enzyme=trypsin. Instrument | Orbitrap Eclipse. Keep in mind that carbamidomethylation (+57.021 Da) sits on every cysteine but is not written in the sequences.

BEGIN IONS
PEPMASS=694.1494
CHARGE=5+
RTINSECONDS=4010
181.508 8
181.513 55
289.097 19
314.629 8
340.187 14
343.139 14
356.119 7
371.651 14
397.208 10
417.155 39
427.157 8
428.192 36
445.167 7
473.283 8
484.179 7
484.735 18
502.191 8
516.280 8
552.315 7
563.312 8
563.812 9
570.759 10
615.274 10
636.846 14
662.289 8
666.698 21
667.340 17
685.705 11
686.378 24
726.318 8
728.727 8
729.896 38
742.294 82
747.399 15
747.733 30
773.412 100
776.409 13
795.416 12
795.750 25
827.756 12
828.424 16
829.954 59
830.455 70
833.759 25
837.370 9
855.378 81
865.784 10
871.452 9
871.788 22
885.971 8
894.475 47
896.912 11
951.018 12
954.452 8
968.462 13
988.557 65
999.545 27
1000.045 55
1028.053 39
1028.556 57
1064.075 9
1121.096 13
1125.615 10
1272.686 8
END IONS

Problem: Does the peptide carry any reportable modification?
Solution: No, nothing to report.

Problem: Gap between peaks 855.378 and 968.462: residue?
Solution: The spacing comes out at 113.084. That corresponds to leucine or isoleucine (L/I), residue mass 113.084.

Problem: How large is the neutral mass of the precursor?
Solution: 3465.711 Da, i.e. (m/z − 1.00728) × 5.

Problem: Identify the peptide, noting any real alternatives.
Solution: CQQPGGGGLLDGSGGAGPLELSSVFHPGTFLNALR
Match probability: 99%

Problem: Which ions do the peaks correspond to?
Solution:
| m/z | ion |
|---|---|
| 773.412 | y14^2 |
| 742.294 | b8 |
| 855.378 | b9 |
| 830.455 | y15^2 iso1 |
| 988.557 | y9 |
| 829.954 | y15^2 |
| 1028.556 | y19^2 iso1 |
| 1000.045 | y18^2 iso1 |
| 894.475 | y16^2 |
| 417.155 | b3 |
| 1028.053 | y19^2 |
| 729.896 | y13^2 |
| 747.733 | y22^3 iso1 |
| 999.545 | y18^2 |
| 833.759 | y25^3 |
| 795.750 | y24^3 iso1 |
| 686.378 | y12^2 |
| 871.788 | y26^3 iso1 |
| 666.698 | y18^3 |
| 289.097 | b2 |
| 747.399 | y22^3 |
| 636.846 | y11^2 |
| 340.187 | PLE internal |
| 776.409 | y23^3 |
| 968.462 | b10 |
| 951.018 | y17^2 |
| 795.416 | y24^3 |
| 685.705 | y19^3 |
| 1125.615 | y10 |
| 397.208 | GPLE internal |
| 871.452 | y26^3 |
| 563.812 | y10^2 iso1 |
| 837.370 | b9-18 |
| 516.280 | PGTFL internal |
| 563.312 | y10^2 |
| 1272.686 | y11 |
| 473.283 | y4 |

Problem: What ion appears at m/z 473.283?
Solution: The identity of the m/z 473.283 peak is y4: the last 4 residues (NALR), charge 1+.

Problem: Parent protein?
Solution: Cytoplasmic dynein 2 heavy chain 1 (DHC1B, Q9SMH5), residues 4174 to 4208; the same sequence is also encoded elsewhere (other genes: 1).

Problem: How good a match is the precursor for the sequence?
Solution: The calculated value is m/z 694.1493, and the resulting error is +0.2 ppm.